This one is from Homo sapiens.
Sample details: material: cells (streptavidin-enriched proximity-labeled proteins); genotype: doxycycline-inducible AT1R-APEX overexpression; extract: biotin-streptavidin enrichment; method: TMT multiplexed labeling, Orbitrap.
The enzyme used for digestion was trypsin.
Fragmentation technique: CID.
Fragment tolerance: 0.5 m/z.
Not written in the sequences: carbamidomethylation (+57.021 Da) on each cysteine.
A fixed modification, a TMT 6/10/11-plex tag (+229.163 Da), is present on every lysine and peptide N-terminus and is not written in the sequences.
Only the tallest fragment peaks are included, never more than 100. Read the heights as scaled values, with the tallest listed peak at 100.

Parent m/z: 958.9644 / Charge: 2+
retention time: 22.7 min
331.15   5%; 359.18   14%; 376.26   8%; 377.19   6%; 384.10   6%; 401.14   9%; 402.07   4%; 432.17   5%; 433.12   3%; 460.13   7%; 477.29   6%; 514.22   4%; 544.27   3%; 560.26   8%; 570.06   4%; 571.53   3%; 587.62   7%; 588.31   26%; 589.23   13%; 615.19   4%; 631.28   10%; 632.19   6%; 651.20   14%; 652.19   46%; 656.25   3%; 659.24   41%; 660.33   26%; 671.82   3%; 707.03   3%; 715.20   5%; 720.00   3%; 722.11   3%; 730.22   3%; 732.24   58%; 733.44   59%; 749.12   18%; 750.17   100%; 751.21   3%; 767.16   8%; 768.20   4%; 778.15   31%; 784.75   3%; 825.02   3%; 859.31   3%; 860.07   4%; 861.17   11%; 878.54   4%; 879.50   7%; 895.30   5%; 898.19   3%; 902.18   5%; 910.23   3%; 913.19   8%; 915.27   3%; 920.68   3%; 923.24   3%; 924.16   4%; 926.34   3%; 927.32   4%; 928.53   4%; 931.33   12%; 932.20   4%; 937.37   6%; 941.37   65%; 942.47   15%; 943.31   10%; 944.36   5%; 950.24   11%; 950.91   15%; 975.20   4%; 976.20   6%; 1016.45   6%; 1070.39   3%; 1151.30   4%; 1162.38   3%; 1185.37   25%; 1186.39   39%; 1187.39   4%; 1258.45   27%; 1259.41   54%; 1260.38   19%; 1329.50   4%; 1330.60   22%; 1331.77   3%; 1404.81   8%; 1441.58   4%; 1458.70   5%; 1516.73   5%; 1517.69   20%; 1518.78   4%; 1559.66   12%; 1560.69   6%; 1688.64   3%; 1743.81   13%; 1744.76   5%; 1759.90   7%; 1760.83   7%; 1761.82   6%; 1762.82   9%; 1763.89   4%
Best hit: ETQAPGEQDSMLPER
Match confidence: confident
Elemental formula: C76[13C]4H130N21[15N]O30S | Calculated mass: 1915.9148 Da | Organism: Homo sapiens | Measured neutral mass: 1915.914 Da
Peaks accounted for: y3 at 401.14; y4 at 514.22; y6 at 732.24; y11 at 1258.45; y12 at 1329.50; b1 at 359.18; b2 at 460.13; b3 at 588.31; b4 at 659.24; b8 at 1070.39; b9 at 1185.37; b12 at 1516.73; y3-NH3 at 384.10; y6-NH3 at 715.20; b3-H2O at 570.06; a1 at 331.15; a2 at 432.17; a3 at 560.26; a4 at 631.28; p-NH3²⁺ at 950.91; b3 M+1 at 589.23